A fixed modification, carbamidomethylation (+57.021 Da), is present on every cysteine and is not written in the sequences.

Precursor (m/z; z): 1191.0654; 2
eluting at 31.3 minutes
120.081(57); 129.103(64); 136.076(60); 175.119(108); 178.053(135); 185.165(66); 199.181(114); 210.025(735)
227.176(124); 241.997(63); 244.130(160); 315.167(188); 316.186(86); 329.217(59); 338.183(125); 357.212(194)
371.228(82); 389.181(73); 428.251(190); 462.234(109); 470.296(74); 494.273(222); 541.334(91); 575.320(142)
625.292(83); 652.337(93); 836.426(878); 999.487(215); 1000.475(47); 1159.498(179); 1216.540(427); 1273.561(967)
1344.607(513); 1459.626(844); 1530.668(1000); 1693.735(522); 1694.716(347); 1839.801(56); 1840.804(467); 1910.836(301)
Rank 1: IISGVAFYADAGGCYPSSAGVYR (confident)
Modifications: only the fixed ones
Molecular formula: C107H157N27O33S
Calculated monoisotopic mass: 2380.1158 Da
Precursor error: +0.2 ppm
Bonds covered: 16 of 22
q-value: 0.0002
From protein: Uncharacterized protein (ACA1_074730, L8HHH3)
Taxon: Acanthamoeba castellanii
Peak labels: [(120.081, "immonium F"), (136.076, "immonium Y"), (175.119, "y1"), (199.181, "a2"), (227.176, "b2"), (244.130, "int(SGV)"), (315.167, "int(SGVA)"), (338.183, "y2"), (357.212, "int(ISGV)"), (371.228, "b4"), (470.296, "b5"), (494.273, "y4"), (541.334, "b6"), (652.337, "y6"), (836.426, "y8"), (999.487, "y9"), (1216.540, "y11"), (1273.561, "y12"), (1344.607, "y13"), (1459.626, "y14"), (1530.668, "y15"), (1693.735, "y16"), (1840.804, "y17")]

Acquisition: Sample source (organism): Acanthamoeba castellanii str. Neff. Experimental condition: strain: Neff; material: purified mature cyst walls. Peptides were produced with trypsin as the protease.